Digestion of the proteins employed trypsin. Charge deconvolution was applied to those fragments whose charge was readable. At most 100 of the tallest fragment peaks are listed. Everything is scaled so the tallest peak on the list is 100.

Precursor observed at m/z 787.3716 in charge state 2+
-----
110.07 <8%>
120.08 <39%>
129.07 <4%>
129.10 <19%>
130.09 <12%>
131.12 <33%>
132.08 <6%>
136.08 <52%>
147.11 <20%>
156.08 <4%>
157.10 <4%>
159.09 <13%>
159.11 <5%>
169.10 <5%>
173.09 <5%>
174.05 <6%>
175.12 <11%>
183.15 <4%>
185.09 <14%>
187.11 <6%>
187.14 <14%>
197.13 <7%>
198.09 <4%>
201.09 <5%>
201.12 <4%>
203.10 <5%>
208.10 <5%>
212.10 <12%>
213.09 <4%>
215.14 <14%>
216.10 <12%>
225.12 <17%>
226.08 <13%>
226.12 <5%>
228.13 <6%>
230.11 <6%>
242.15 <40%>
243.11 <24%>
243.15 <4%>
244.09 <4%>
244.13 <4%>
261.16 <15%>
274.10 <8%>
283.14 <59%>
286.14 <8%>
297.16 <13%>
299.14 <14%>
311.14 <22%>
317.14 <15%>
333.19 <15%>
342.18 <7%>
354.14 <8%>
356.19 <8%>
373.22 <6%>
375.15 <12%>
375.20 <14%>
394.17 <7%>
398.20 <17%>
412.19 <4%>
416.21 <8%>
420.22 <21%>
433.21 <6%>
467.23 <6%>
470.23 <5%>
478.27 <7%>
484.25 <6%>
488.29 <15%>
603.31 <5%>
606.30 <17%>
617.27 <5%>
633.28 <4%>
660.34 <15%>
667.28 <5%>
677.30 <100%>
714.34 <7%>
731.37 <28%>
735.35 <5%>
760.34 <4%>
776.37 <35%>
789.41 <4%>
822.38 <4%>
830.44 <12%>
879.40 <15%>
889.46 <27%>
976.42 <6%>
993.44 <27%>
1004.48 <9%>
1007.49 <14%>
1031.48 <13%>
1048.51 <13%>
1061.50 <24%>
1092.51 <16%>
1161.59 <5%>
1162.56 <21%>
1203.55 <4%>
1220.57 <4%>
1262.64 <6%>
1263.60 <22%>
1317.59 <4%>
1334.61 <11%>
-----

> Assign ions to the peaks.
175.12 = y1 | 677.30 = y6 | 776.37 = y7 | 889.46 = y8 | 1004.48 = y9 | 1061.50 = y10 | 1162.56 = y11 | 1263.60 = y12 | 311.14 = b2 | 412.19 = b3 | 394.17 = b3-H2O | 283.14 = a2 | 286.14 = internal GDI | 375.15 = internal TTGD | 120.08 = imm(F) | 136.08 = imm(Y)

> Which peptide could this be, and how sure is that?
- FYTTGDIVPTSC(cam)GR, probability 0.99